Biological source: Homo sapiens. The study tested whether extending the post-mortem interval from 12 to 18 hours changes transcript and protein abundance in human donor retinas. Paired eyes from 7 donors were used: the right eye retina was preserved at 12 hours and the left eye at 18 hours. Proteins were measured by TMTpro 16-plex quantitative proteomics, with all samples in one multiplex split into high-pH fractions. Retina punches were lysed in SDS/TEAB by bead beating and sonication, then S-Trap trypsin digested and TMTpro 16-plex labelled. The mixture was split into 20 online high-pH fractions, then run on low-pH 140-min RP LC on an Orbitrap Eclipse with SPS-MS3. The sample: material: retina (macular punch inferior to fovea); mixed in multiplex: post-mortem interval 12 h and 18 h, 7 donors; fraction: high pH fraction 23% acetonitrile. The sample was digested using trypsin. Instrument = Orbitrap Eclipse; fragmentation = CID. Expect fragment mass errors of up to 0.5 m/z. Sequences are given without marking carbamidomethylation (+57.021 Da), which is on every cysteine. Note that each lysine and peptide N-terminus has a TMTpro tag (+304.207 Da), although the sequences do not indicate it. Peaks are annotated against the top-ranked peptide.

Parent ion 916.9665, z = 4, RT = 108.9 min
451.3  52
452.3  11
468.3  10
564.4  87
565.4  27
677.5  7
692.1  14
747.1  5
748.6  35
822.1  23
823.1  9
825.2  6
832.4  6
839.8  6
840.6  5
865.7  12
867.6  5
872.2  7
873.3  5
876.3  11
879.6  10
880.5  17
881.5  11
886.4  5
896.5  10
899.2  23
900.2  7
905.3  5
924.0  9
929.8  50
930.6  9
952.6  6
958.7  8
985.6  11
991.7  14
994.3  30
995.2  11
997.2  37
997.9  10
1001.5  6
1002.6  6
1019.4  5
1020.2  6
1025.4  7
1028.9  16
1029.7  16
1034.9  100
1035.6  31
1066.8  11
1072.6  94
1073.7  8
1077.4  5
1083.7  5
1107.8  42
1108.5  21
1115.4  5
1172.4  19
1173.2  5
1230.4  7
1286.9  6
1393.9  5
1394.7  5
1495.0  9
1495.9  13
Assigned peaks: 451.3 (y1); 564.4 (y2); 677.5 (y3); 879.6 (y5); 468.3 (b1); 880.5 (b5); 1495.9 (b10); 748.6 (b10++); 822.1 (b11++); 865.7 (b12++); 929.8 (b13++); 994.3 (b14++); 1107.8 (b16++); 1172.4 (b17++); 1495.0 (b23++); 1072.6 (b7-H2O); 452.3 (y1 M+1); 881.5 (b5 M+1); 1073.7 (b7-H2O M+1)
Proposed peptide: YPDEAPLYEIFSQENLEDNDVSDILK
Assignment confidence: strong
Mods: only the fixed ones
Calculated monoisotopic mass: 3663.8329 Da
Error: +1.1 ppm
Intensity explained: 50%
Backbone bonds with an ion: 13 of 25
From protein: RWD domain-containing protein 1 (RWDD1, Q9H446)
Position in protein: 60-85
Species: Homo sapiens
Observed mass: 3663.837 Da